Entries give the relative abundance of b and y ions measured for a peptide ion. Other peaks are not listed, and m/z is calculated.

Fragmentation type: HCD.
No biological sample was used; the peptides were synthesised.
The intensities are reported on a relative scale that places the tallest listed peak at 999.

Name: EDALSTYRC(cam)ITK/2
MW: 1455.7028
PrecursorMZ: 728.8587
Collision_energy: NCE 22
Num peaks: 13
147.113 139 y1
248.160 241 y2
316.114 267 b3
429.198 54 b4
548.740 46 b9^2
606.824 999 y10^2
655.806 80 b11^2
664.337 187 y11^2
840.440 78 y6
941.487 146 y7
1028.519 306 y8
1209.557 240 b10
1310.604 156 b11

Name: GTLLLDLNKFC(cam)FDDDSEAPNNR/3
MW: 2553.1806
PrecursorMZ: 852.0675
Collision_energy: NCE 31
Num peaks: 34
159.076 59 b2
175.119 110 y1
250.632 65 y4^2
272.160 406 b3
286.151 18 y5^2
289.162 31 y2
385.245 297 b4
403.205 57 y3
498.329 68 b5
500.258 999 y4
571.295 611 y5
613.356 60 b6
640.263 13 y11^2
700.337 217 y6
711.876 12 b12^2
726.440 26 b7
787.369 395 y7
857.860 125 y14^2
884.417 12 b15^2
902.396 221 y8
914.881 116 y15^2
968.578 18 b9
971.423 115 y16^2
1017.423 227 y9
1028.937 224 y17^2
1076.499 43 b19^2
1085.479 294 y18^2
1132.450 227 y10
1142.021 89 y19^2
1275.677 36 b11
1279.519 163 y11
1439.549 179 y12
1586.618 154 y13
1714.713 13 y14

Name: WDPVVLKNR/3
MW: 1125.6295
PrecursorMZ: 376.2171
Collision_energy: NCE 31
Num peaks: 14
175.119 168 y1
209.132 8 y3^2
265.674 78 y4^2
289.162 194 y2
302.114 32 b2
315.208 73 y5^2
364.742 76 y6^2
413.269 279 y7^2
417.257 570 y3
470.782 44 y8^2
530.341 877 y4
629.409 999 y5
728.478 346 y6
825.531 10 y7